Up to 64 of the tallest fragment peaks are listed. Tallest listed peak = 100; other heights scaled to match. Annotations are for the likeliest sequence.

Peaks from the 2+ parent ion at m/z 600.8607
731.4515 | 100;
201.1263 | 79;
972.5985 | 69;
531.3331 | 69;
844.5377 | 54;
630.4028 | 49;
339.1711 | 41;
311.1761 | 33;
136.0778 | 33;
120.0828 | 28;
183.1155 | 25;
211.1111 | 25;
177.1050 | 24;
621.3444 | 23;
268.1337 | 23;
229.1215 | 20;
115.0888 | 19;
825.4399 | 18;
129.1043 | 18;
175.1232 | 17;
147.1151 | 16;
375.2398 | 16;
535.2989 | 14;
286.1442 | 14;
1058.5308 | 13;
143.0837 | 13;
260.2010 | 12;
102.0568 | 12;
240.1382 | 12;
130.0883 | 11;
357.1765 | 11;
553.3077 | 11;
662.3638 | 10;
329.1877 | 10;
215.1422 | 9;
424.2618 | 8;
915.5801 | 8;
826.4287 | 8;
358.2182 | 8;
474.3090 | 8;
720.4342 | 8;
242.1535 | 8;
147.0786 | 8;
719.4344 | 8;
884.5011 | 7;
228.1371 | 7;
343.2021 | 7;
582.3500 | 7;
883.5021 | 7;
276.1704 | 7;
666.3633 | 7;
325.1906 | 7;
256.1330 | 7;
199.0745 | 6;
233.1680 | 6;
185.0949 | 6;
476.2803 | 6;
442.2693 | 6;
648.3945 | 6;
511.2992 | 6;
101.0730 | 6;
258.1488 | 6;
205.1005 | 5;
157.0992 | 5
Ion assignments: 175.1232 y_1; 276.1704 y_2; 375.2398 y_3; 474.3090 y_4; 531.3331 y_5; 630.4028 y_6; 731.4515 y_7; 844.5377 y_8; 915.5801 y_9; 972.5985 y_10; 229.1215 b_2; 286.1442 b_3; 211.1111 b_2-H2O; 268.1337 b_3-H2O; 339.1711 b_4-H2O; 553.3077 b_6-H2O; 102.0568 a_1; 201.1263 a_2; 258.1488 a_3; 129.1043 int VG-CO; 157.0992 int VG; 215.1422 int LT; 228.1371 int VGA; 242.1535 int GAL; 343.2021 int GALT
Proposed peptide: EVGALTVGVVTR
P(correct): 99%
PTMs: none | Elemental formula: C52H93N15O17 | Precursor error: +16.2 ppm | Protein's organism: Brochothrix thermosphacta | Measured neutral mass: 1199.707 Da | Order not shown by the fragments: E1-V2

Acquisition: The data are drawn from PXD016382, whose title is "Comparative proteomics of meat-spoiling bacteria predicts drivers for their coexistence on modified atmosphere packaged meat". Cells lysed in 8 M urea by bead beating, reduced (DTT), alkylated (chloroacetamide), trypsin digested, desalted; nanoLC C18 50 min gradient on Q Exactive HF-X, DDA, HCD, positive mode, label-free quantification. Recorded for this sample: material: bacterial cells; medium: meat simulation medium; time: exponential growth phase. Digestion: trypsin. Spectra were recorded on Q Exactive HF-X using HCD fragmentation.